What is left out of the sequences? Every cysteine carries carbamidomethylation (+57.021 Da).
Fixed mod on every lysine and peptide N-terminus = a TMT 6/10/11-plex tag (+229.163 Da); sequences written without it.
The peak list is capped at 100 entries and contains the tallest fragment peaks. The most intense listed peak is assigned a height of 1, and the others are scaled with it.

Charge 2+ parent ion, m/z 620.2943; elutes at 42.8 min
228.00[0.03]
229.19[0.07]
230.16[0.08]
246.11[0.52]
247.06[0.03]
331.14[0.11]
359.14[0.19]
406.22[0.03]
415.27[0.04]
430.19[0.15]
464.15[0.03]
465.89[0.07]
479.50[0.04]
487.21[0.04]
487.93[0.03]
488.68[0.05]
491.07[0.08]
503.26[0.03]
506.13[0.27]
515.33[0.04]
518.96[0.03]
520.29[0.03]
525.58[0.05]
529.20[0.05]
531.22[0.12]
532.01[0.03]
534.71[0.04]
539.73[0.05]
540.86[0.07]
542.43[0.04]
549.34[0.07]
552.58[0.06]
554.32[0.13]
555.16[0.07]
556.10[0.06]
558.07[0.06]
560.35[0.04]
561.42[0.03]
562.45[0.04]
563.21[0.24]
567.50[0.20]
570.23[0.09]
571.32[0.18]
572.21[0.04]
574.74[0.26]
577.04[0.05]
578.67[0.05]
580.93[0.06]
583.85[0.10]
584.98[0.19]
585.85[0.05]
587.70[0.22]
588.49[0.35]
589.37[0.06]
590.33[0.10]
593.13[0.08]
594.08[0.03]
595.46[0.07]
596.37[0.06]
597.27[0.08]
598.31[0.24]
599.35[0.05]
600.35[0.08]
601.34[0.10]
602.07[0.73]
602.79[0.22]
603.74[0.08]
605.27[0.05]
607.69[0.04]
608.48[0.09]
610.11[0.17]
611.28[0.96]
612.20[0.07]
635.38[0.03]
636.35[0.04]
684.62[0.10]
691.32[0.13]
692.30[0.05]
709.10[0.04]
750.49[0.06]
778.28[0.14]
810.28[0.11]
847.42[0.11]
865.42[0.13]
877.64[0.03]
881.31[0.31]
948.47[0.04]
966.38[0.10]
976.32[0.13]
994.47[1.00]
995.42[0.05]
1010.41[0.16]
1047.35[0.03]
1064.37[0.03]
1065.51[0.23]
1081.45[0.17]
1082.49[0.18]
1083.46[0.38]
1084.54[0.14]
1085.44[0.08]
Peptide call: EATCSSEAR [0.99]
Theoretical neutral mass: 1238.5764 Da; Error: -1.9 ppm; Protein: GPRIN family member 3 (Gprin3, A0ABK0LZG4); Measured neutral mass: 1238.574 Da; Order not fixed by the main ion series: none
Labelled peaks: 246.11 [y2+]; 810.28 [y7+]; 881.31 [y8+]; 359.14 [b1+]; 430.19 [b2+]; 531.22 [b3+]; 691.32 [b4+]; 778.28 [b5+]; 865.42 [b6+]; 994.47 [b7+]; 1065.51 [b8+]; 847.42 [b6-H2O+]; 976.32 [b7-H2O+]; 1047.35 [b8-H2O+]; 331.14 [a1+]; 503.26 [a3+]; 966.38 [a7+]; 611.28 [prec-H2O++]; 995.42 [b7+ M+1]

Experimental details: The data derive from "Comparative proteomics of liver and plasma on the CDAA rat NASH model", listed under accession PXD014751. Source species: Rattus norvegicus. Recorded for this sample: strain: Han Wistar (RjHan:WI); time: 12 weeks on diet; diet: CDAA and CSAA animals mixed in one TMT plex. Digestion enzyme: trypsin. The instrument was Orbitrap Fusion Lumos, and the fragmentation method was CID. Fragment tolerance: 0.5 m/z.